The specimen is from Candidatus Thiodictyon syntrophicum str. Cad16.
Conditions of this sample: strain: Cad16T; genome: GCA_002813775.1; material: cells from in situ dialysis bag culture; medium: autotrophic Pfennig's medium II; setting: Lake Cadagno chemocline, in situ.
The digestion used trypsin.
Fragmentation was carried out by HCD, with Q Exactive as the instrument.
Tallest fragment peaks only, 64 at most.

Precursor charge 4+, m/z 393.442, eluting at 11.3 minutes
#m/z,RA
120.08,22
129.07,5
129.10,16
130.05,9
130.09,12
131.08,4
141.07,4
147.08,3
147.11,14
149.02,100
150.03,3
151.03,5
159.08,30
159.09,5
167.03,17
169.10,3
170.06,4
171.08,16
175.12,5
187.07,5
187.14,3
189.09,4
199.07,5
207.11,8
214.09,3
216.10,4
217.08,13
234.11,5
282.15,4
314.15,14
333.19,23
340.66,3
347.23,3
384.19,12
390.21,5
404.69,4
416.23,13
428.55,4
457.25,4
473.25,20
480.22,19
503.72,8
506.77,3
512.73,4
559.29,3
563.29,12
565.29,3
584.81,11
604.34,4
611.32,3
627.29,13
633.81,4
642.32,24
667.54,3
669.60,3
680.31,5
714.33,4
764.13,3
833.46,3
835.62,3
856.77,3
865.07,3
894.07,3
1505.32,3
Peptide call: TDADGVRHDGAESLK (firm)
Mods: none | Explained intensity: 23% | Species: Candidatus Thiodictyon | Order not fixed by the main ion series: T1-D2, G5-V6, R7-D9, A11-E12, S13-L14
Interpreted peaks:
147.11 → y_1
347.23 → y_3
604.34 → y_6
506.77 → y_9^2
584.81 → y_11^2
390.21 → y_11^3
642.32 → y_12^2
428.55 → y_12^3
217.08 → b_2
512.73 → b_10^2
129.10 → y_1-H2O
130.09 → y_1-NH3
633.81 → y_12-NH3^2
199.07 → b_2-H2O
503.72 → b_10-H2O^2
189.09 → a_2